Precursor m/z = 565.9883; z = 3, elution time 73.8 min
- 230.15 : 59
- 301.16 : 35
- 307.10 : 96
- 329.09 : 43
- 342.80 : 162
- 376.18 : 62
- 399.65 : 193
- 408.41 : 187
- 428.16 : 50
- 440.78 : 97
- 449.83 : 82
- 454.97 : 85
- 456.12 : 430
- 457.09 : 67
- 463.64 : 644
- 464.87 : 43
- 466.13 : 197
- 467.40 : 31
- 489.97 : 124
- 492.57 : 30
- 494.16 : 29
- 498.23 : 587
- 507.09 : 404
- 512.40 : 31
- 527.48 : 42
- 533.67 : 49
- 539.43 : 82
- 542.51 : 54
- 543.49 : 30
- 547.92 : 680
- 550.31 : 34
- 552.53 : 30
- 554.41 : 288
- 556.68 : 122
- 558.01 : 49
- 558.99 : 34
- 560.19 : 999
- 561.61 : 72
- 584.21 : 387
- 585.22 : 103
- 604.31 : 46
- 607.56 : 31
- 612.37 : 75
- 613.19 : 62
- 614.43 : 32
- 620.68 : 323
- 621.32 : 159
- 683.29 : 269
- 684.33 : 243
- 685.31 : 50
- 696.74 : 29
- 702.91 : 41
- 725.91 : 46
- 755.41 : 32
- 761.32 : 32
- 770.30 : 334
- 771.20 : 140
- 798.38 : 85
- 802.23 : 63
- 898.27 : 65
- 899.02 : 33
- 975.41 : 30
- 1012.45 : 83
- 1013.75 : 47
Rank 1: [+229.1629]-VHFANQSVQPLAR, high
Modified residues: a TMT 6/10/11-plex tag on the N-terminus; Formula: C73[13C]4H123N22[15N]O20; Monoisotopic mass: 1694.9419 Da; Bond coverage: 11 of 12; Residues the ladder does not order: P10-L11
Peaks accounted for: 560.19 [p-18^3], 547.92 [b8-18^2], 463.64 [b6^2], 456.12 [y4], 507.09 [b7^2 or y9^2], 584.21 [y5], 770.30 [y7], 620.68 [b9^2], 683.29 [y6], 466.13 [b2], 399.65 [b5^2], 342.80 [b4^2], 771.20 [y7 13C], 556.68 [b8^2], 440.78 [y8-18^2], 307.10 [b3^2], 798.38 [b5], 1012.45 [y9], 449.83 [y8^2], 457.09 [y4 13C], 725.91 [b11^2], 329.09 [b1], 301.16 [a1], 761.32 [b12^2]

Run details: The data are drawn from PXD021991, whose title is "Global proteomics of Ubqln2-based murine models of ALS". Species listed for the study: Homo sapiens and Mus musculus. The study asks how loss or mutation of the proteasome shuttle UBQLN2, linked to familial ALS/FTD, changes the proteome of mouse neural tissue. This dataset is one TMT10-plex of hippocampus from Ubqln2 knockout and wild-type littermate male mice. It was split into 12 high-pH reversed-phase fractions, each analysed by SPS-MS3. Experimental condition: material: hippocampus; tmt channels: Ubqln2 knockout and wild type littermates mixed; method: TMT10-plex SPS-MS3, Orbitrap Fusion; fraction: 12. Proteolysis was carried out with trypsin. Fragmentation mode: CID. The fragment scans are low resolution (about ±0.5 m/z).